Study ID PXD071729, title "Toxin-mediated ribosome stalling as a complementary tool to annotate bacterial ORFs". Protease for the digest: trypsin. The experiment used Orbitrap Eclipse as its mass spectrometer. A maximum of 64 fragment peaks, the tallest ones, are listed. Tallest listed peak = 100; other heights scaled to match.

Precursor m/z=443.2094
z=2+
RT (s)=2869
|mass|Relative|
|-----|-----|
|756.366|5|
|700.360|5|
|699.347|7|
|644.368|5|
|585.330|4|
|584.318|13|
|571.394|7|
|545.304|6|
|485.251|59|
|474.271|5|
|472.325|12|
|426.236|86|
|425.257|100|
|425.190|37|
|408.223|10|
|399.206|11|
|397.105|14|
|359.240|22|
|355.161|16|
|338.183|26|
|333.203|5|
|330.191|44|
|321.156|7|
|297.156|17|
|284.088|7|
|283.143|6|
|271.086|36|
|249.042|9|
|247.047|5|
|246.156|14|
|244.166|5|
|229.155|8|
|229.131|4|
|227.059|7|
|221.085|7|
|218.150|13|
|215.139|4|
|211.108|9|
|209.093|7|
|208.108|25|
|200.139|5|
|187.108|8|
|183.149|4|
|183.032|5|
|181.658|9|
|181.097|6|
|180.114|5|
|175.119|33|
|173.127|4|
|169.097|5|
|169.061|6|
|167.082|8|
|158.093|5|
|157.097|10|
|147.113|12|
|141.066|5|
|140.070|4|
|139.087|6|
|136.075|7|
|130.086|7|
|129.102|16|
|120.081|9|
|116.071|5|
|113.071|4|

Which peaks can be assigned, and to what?
Imm-F at 120.08; Imm-Y at 136.08; y1-NH3+ at 158.09; b2-H2O+ at 169.06; y1+ at 175.12; b3-H2O+ at 284.09; y2-NH3+ at 321.16; y2+ at 338.18; y3+ at 485.25; y4+ at 584.32; y5+ at 699.35; y6+ at 756.37

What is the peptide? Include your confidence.
EGDVFYR - 99%

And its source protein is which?
Nitrate reductase alpha subunit (narG, P9WJQ3), residues 41 to 47.

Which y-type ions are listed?
y1, y2, y3, y4, y5 and y6.

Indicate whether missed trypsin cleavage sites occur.
Zero.